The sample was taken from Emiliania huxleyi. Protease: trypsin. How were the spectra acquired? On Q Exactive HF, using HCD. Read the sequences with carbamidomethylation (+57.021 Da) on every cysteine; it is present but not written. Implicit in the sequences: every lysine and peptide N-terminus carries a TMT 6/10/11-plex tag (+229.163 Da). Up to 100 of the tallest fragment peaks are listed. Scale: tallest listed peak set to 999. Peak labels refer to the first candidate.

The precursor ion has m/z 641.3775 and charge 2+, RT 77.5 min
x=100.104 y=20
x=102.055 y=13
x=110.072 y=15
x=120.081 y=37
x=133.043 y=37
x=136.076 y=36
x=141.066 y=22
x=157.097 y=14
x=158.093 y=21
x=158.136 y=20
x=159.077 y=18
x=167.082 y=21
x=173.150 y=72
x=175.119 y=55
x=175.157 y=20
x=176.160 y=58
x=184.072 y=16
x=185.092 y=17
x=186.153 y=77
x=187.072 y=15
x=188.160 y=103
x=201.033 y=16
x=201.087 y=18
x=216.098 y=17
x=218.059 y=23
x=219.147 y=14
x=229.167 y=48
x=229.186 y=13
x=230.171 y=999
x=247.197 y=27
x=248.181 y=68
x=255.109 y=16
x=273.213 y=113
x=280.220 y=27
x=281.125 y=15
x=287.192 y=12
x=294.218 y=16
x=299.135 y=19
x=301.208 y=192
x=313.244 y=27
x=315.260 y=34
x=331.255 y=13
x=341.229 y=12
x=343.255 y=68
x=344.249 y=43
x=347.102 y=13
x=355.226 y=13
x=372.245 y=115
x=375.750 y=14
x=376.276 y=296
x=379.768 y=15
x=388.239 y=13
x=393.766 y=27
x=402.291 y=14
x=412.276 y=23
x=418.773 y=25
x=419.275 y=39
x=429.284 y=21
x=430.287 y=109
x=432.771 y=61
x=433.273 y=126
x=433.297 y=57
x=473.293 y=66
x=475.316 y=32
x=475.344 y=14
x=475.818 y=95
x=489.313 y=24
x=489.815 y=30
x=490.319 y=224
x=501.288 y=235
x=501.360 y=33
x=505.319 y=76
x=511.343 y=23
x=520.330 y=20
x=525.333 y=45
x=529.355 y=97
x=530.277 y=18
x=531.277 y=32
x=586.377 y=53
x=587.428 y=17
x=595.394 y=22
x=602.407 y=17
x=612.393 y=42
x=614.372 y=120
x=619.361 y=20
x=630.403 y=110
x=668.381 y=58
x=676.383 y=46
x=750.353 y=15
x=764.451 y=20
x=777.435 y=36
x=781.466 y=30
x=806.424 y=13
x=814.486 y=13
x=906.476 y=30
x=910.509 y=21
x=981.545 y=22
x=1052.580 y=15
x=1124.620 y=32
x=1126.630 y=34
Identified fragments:
230.171 cleaved tag
376.276 y1
501.288 b3
301.208 b1
614.372 b4
372.245 b2
273.213 a1
505.319 y2
473.293 a3
668.381 y3
586.377 a4
344.249 a2
136.076 immonium Y
777.435 b5
781.466 y4
906.476 b6
981.545 y6
910.509 y5
102.055 immonium E
Candidate sequences: {"AAELYEK": "firm, 99%"}
Calculated mass: 1280.7382 Da | Mass error: +1.8 ppm | Share of listed intensity explained: 47% | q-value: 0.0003 | Neutral mass: 1280.740 Da | Residues whose order the peaks leave open: none